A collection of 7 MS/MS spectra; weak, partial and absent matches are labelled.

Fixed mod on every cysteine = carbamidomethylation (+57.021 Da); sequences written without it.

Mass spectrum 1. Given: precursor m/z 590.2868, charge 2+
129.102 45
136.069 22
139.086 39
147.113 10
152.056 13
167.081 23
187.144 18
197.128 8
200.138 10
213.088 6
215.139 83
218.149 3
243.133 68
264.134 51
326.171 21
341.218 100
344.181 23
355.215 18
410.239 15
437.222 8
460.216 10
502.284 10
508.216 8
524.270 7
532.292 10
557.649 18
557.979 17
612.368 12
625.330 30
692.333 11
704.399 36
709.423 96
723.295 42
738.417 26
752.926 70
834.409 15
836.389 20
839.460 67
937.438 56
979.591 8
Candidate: LETLSQS[Phospho]PPK, 0.99
PTMs: phosphorylation on S7; Precursor mass error: +0.5 ppm; Matched intensity: 50%; Protein: Poly(rC)-binding protein 2 (PCBP2, Q15366); Cleavage: one end was not made by the enzyme; Order not fixed by the main ion series: L1-E2, L4-Q6
Identified fragments:
| m/z | ion |
|---|---|
| 129.102 | y1-18 |
| 147.113 | y1 |
| 215.139 | a2 |
| 243.133 | b2 |
| 326.171 | b3-18 |
| 341.218 | y3 |
| 344.181 | b3 |
| 410.239 | y4-98 |
| 460.216 | y8-18(2+) |
| 508.216 | y4 |
| 625.330 | y6-98 |
| 738.417 | y7-98 |
| 836.389 | y7 |
| 839.460 | y8-98 |
| 937.438 | y8 |

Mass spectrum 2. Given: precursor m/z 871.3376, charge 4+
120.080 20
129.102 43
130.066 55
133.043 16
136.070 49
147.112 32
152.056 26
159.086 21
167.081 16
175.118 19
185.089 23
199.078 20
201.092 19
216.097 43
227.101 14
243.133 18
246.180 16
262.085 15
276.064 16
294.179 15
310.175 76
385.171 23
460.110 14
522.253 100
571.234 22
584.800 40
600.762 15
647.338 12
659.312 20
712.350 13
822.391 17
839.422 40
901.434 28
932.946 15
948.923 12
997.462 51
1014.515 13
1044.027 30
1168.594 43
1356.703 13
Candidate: CDDS[Phospho]PRT[Phospho]PSNTPSAEADWS[Phospho]PGLELHPDYK, 0.35; else CDDS[Phospho]PRTPSNT[Phospho]PSAEADWS[Phospho]PGLELHPDYK, 0.30; else CDDS[Phospho]PRTPS[Phospho]NTPSAEADWS[Phospho]PGLELHPDYK, 0.15
Identified fragments, assuming the first:
| m/z | ion |
|---|---|
| 129.102 | y1-18 |
| 133.043 | a1 |
| 147.112 | y1 |
| 216.097 | int. NT |
| 243.133 | int. LE |
| 276.064 | b2 |
| 310.175 | y2 |
| 385.171 | int. PSAE |
| 460.110 | b4-98 |
| 522.253 | y4 |
| 571.234 | int. PSAEAD |
| 584.800 | y10(2+) |
| 659.312 | y5 |
| 712.350 | y12-98(2+) |
| 901.434 | y7 |
| 997.462 | y18-98(2+) |
| 1014.515 | y8 |
| 1168.594 | y10 |

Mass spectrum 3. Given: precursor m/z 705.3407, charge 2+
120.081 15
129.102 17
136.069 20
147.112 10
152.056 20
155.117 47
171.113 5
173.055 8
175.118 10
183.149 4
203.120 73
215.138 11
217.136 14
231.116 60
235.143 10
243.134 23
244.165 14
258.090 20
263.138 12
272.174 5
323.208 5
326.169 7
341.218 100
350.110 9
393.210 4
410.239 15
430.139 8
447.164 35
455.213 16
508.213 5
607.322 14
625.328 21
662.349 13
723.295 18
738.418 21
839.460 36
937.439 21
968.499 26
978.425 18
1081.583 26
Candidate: VMLETLSQS[Phospho]PPK, 0.98
PTMs: phosphorylation on S9; Precursor mass error: -0.3 ppm; Matched intensity: 59%; Protein: Poly(rC)-binding protein 2 (PCBP2, Q15366); Cleavage: one end was not made by the enzyme; Order not fixed by the main ion series: V1-M2, L3-E4, T5-Q8
Identified fragments:
| m/z | ion |
|---|---|
| 129.102 | y1-18 |
| 147.112 | y1 |
| 203.120 | a2 |
| 215.138 | int. TL |
| 231.116 | b2 |
| 243.134 | int. LE |
| 244.165 | y2 |
| 323.208 | y3-18 |
| 341.218 | y3 |
| 410.239 | y4-98 |
| 508.213 | y4 |
| 625.328 | y6-98 |
| 738.418 | y7-98 |
| 839.460 | y8-98 |
| 937.439 | y8 |
| 968.499 | y9-98 |
| 1081.583 | y10-98 |

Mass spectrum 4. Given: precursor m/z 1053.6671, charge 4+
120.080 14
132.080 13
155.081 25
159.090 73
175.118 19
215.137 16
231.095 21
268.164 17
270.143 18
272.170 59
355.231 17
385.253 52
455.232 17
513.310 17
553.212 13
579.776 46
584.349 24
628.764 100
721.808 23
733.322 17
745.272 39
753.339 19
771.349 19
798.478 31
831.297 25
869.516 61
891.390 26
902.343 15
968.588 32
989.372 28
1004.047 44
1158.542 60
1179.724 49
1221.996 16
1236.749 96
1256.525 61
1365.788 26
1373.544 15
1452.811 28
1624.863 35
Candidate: DTFEHDPSESIDEFNKSS[Phospho]ATS[Phospho]GDIWPGLSAYDNS[Phospho]PR, 0.10; else DTFEHDPSESIDEFNKS[Phospho]SATS[Phospho]GDIWPGLSAYDNS[Phospho]PR, 0.10; else DTFEHDPSESIDEFNKS[Phospho]S[Phospho]ATSGDIWPGLSAYDNS[Phospho]PR, 0.10; else DTFEHDPSESIDEFNKS[Phospho]SAT[Phospho]SGDIWPGLSAYDNS[Phospho]PR, 0.05
Identified fragments, assuming the first:
| m/z | ion |
|---|---|
| 120.080 | immonium F |
| 155.081 | int. PG |
| 159.090 | immonium W |
| 175.118 | y1 |
| 268.164 | int. PGL |
| 272.170 | y2 |
| 455.232 | y4-98 |
| 553.212 | y4 |
| 579.776 | y11-98(2+) |
| 628.764 | y11(2+) |
| 721.808 | y12(2+) |
| 733.322 | y6-98 |
| 745.272 | b6 |
| 831.297 | y6 |
| 891.390 | y8-98 |
| 902.343 | y7 |
| 989.372 | y8 |
| 1158.542 | y11-98 |
| 1256.525 | y11 |
| 1373.544 | b12 |

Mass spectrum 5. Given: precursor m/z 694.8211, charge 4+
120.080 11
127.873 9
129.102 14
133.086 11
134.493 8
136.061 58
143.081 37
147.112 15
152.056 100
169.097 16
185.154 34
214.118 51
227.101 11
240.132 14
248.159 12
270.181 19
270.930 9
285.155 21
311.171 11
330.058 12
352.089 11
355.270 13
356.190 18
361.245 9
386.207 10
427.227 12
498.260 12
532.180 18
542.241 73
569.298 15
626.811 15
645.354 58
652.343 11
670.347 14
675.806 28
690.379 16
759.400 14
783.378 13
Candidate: AAAAAAAATM[Oxidation]ALAAPSS[Phospho]PTPES[Phospho]PTMLTK selected as M+1, 0.60; else AAAAAAAATM[Oxidation]ALAAPSSPT[Phospho]PES[Phospho]PTMLTK selected as M+1, 0.20; else AAAAAAAATM[Oxidation]ALAAPS[Phospho]SPTPES[Phospho]PTMLTK selected as M+1, 0.05
Protein: Inner centromere protein (INCENP, Q9NQS7)
Identified fragments, assuming the first:
| m/z | ion |
|---|---|
| 129.102 | y1-18 |
| 143.081 | b2 |
| 147.112 | y1 |
| 169.097 | int. AP |
| 214.118 | b3 |
| 227.101 | int. PE |
| 240.132 | int. AAP |
| 248.159 | y2 |
| 285.155 | b4 |
| 352.089 | int. PSS[Phospho] |
| 356.190 | b5 |
| 361.245 | y3 |
| 427.227 | b6 |
| 498.260 | b7 |
| 542.241 | y9(2+) |
| 569.298 | b8 |
| 652.343 | b9-18 |
| 670.347 | b9 |
| 675.806 | y12-98(2+) |
| 690.379 | y6 |
| 759.400 | y7-98 |

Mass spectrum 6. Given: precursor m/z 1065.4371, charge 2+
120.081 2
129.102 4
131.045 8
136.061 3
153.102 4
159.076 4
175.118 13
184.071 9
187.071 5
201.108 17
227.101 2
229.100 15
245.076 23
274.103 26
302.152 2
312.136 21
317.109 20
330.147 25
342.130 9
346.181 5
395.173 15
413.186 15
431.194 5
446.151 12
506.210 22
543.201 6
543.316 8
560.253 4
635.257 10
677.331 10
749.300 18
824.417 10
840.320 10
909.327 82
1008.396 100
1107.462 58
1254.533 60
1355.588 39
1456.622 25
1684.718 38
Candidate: [Carbamyl]-SADEPMTTFVVCNECGNR, 0.90
PTMs: carbamylation on the N-terminus; Precursor mass error: -0.7 ppm; Matched intensity: 85%; Protein: Transcription elongation factor A protein 1 (TCEA1, P23193); Order not fixed by the main ion series: A2-D3, G16-N17
Identified fragments:
| m/z | ion |
|---|---|
| 120.081 | immonium F |
| 131.045 | b1 |
| 159.076 | int. AD-28 |
| 175.118 | y1 |
| 184.071 | b2-18 |
| 187.071 | int. AD |
| 227.101 | int. EP |
| 229.100 | int. PM |
| 245.076 | int. DE |
| 312.136 | int. PMT-18 |
| 317.109 | b3 |
| 330.147 | int. PMT |
| 342.130 | int. DEP |
| 346.181 | y3 |
| 431.194 | int. PMTT |
| 446.151 | b4 |
| 506.210 | y4 |
| 543.201 | b5 |
| 635.257 | y5 |
| 677.331 | int. PMTTFV |
| 749.300 | y6 |
| 909.327 | y7 |
| 1008.396 | y8 |
| 1107.462 | y9 |
| 1254.533 | y10 |
| 1355.588 | y11 |
| 1456.622 | y12 |
| 1684.718 | y14 |

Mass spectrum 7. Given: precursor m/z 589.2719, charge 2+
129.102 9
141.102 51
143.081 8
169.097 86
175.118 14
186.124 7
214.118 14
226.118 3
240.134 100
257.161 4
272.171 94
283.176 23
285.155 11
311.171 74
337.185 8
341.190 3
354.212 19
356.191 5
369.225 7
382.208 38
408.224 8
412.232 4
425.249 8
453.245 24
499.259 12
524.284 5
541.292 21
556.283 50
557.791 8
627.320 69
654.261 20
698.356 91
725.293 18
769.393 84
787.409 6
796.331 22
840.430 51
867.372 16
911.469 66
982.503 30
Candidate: PAAAAAAGSAS[Phospho]PR, 0.90; else PAAAAAAGS[Phospho]ASPR, 0.05
PTMs: phosphorylation on S11; Precursor mass error: +0.3 ppm; Matched intensity: 93%; Protein: ATPase WRNIP1 (WRNIP1, Q96S55); Order not fixed by the main ion series: P1-A2, G8-S11
Identified fragments, assuming the first:
| m/z | ion |
|---|---|
| 141.102 | a2 |
| 143.081 | int. AA |
| 169.097 | b2 |
| 175.118 | y1 |
| 214.118 | int. AAA |
| 240.134 | b3 |
| 272.171 | y2 |
| 283.176 | a4 |
| 285.155 | int. AAAA |
| 311.171 | b4 |
| 341.190 | y3-98 |
| 354.212 | a5 |
| 382.208 | b5 |
| 412.232 | y4-98 |
| 425.249 | a6 |
| 453.245 | b6 |
| 499.259 | y5-98 |
| 524.284 | b7 |
| 556.283 | y6-98 |
| 627.320 | y7-98 |
| 654.261 | y6 |
| 698.356 | y8-98 |
| 725.293 | y7 |
| 769.393 | y9-98 |
| 796.331 | y8 |
| 840.430 | y10-98 |
| 867.372 | y9 |
| 911.469 | y11-98 |
| 982.503 | y12-98 |

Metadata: The origin of the sample is Homo sapiens. Enzyme: trypsin. Mass spectrometer used: Q Exactive Plus.